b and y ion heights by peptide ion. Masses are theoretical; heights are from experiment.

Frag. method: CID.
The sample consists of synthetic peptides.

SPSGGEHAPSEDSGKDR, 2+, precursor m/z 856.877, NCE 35
290.146		20 (y2)
362.156		1 (b8++)
386.167		2 (b5)
418.241		9 (y3)
475.262		14 (y4)
515.210		33 (b6)
562.294		383 (y5)
576.234		3 (b12++)
599.776		54 (y11++)
619.750		1 (b13++)
648.260		1 (b14++)
652.269		105 (b7)
664.297		5 (y12++)
677.321		96 (y6)
692.808		26 (y13++)
712.308		9 (b15++)
721.319		163 (y14++)
723.306		455 (b8)
764.835		399 (y15++)
769.821		9 (b16++)
806.364		17 (y7)
813.361		77 (y16++)
820.358		10 (b9)
893.396		22 (y8)
907.390		4 (b10)
990.449		1000 (y9)
1036.433		41 (b11)
1061.486		302 (y10)
1151.460		247 (b12)
1198.545		184 (y11)
1238.492		17 (b13)
1295.513		9 (b14)
1327.587		12 (y12)
1384.609		10 (y13)
1423.608		29 (b15)
1441.630		16 (y14)
1528.662		15 (y15)
1538.635		103 (b16)

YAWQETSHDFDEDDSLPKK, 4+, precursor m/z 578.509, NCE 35
186.634		4 (y3++)
191.464		10 (y5+++)
235.108		53 (b2)
243.176		11 (y4++)
268.148		8 (y7+++)
275.208		4 (y2)
286.692		18 (y5++)
311.163		5 (y8+++)
344.205		27 (y6++)
349.505		9 (y9+++)
372.261		57 (y3)
401.719		20 (y7++)
421.187		30 (b3)
466.240		19 (y8++)
482.556		31 (y12+++)
485.345		38 (y4)
502.217		43 (b8++)
511.567		62 (y13+++)
523.754		40 (y9++)
549.246		57 (b4)
572.377		186 (y5)
588.264		35 (y15+++)
597.288		27 (y10++)
630.950		113 (y16+++)
633.265		12 (b10++)
678.288		38 (b5)
687.404		249 (y6)
690.778		18 (b11++)
692.976		1000 (y17+++)
716.655		175 (y18+++)
722.308		19 (b18+++)
723.331		28 (y12++)
755.299		35 (b12++)
779.336		15 (b6)
802.430		37 (y7)
812.813		20 (b13++)
817.371		54 (y14++)
870.326		13 (b14++)
881.892		75 (y15++)
913.842		23 (b15++)
931.473		7 (y8)
945.921		10 (y16++)
970.384		5 (b16++)
1003.427		1 (b8)
1018.911		8 (b17++)
1046.500		5 (y9)
1074.479		1 (y18++)
1118.454		1 (b9)
1193.568		3 (y10)
1265.522		3 (b10)
1445.654		1 (y12)

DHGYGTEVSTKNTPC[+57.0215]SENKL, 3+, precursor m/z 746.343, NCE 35
237.093		5 (b4++)
253.093		116 (b2)
260.197		12 (y2)
310.115		39 (b3)
374.240		36 (y3)
380.648		2 (b7++)
424.203		18 (y7++)
430.183		3 (b8++)
473.178		32 (b4)
474.726		15 (y8++)
503.282		8 (y4)
530.199		18 (b5)
588.270		25 (b11++)
590.314		29 (y5)
595.795		21 (y10++)
631.247		27 (b6)
645.291		27 (b12++)
646.319		40 (y11++)
689.835		48 (y12++)
695.815		70 (b13++)
739.369		43 (y13++)
744.342		1 (b14++)
750.345		1 (y6)
760.290		56 (b7)
803.891		26 (y14++)
824.357		30 (b15++)
847.398		186 (y7)
854.415		30 (y15++)
859.358		72 (b8)
882.925		208 (y16++)
932.394		62 (b17++)
946.390		27 (b9)
948.445		42 (y8)
964.457		195 (y17++)
989.416		71 (b18++)
992.968		1000 (y18++)
1047.438		21 (b10)
1053.463		31 (b19++)
1061.497		2 (y19++)
1062.488		109 (y9)
1175.533		15 (b11)
1190.583		14 (y10)
1289.576		2 (b12)
1291.631		7 (y11)
1378.663		11 (y12)
1390.623		5 (b13)
1477.732		1 (y13)
1487.676		2 (b14)

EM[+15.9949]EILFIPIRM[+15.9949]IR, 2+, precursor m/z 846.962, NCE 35
277.085		22 (b2)
288.203		77 (y2)
401.242		30 (y6++)
406.128		57 (b3)
435.238		90 (y3)
457.784		63 (y7++)
519.212		87 (b4)
531.318		57 (y8++)
587.860		73 (y9++)
591.340		49 (y4)
629.847		42 (b10++)
632.296		204 (b5)
644.402		1000 (y10++)
703.365		134 (b11++)
704.424		63 (y5)
708.923		160 (y11++)
759.907		273 (b12++)
779.364		349 (b6)
782.441		557 (y12++)
801.476		382 (y6)
892.448		222 (b7)
914.560		56 (y7)
989.501		8 (b8)
1061.629		72 (y8)
1102.585		12 (b9)
1174.713		53 (y9)
1258.686		63 (b10)
1405.722		21 (b11)
1518.806		131 (b12)

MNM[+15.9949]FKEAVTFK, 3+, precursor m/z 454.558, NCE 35
147.113		12 (y1)
198.118		5 (y3++)
246.091		30 (b2)
247.652		13 (y4++)
283.171		11 (y5++)
294.181		26 (y2)
334.648		17 (b5++)
393.126		32 (b3)
395.229		113 (y3)
399.170		33 (b6++)
411.740		54 (y7++)
434.688		61 (b7++)
484.222		12 (b8++)
485.274		69 (y8++)
494.297		83 (y4)
540.195		29 (b4)
558.792		151 (y9++)
565.334		104 (y5)
608.280		78 (b10++)
615.813		1000 (y10++)
668.289		12 (b5)
694.377		66 (y6)
797.332		4 (b6)
822.472		4 (y7)
868.369		7 (b7)
967.438		1 (b8)
969.540		5 (y8)
1068.485		2 (b9)
1116.576		1 (y9)

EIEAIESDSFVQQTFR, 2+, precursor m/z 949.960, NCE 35
322.187		119 (y2)
372.177		81 (b3)
423.235		293 (y3)
443.214		148 (b4)
551.294		589 (y4)
556.298		204 (b5)
564.278		4 (y9++)
607.794		8 (y10++)
672.315		28 (y11++)
679.352		1000 (y5)
685.340		203 (b6)
764.376		41 (y13++)
772.372		124 (b7)
778.421		542 (y6)
828.897		195 (y14++)
885.439		31 (y15++)
887.399		180 (b8)
925.489		274 (y7)
974.431		117 (b9)
1012.521		304 (y8)
1121.500		179 (b10)
1127.548		283 (y9)
1214.580		572 (y10)
1220.568		519 (b11)
1343.623		715 (y11)
1348.627		229 (b12)
1456.707		142 (y12)
1476.685		204 (b13)
1527.744		72 (y13)
1577.733		142 (b14)
1656.786		13 (y14)
1724.801		63 (b15)
1769.870		1 (y15)

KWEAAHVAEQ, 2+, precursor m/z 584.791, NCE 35
276.119		81 (y2)
292.145		1 (y5++)
315.182		63 (b2)
347.156		133 (y3)
362.182		58 (b6++)
363.182		2 (y7++)
411.716		85 (b7++)
444.224		73 (b3)
446.225		129 (y4)
447.235		193 (b8++)
511.756		1000 (b9++)
515.261		65 (b4)
520.743		72 (y9++)
654.321		100 (y6)
723.357		286 (b6)
725.358		172 (y7)
822.426		542 (b7)
854.400		223 (y8)
893.463		436 (b8)
1022.505		426 (b9)
1040.480		550 (y9)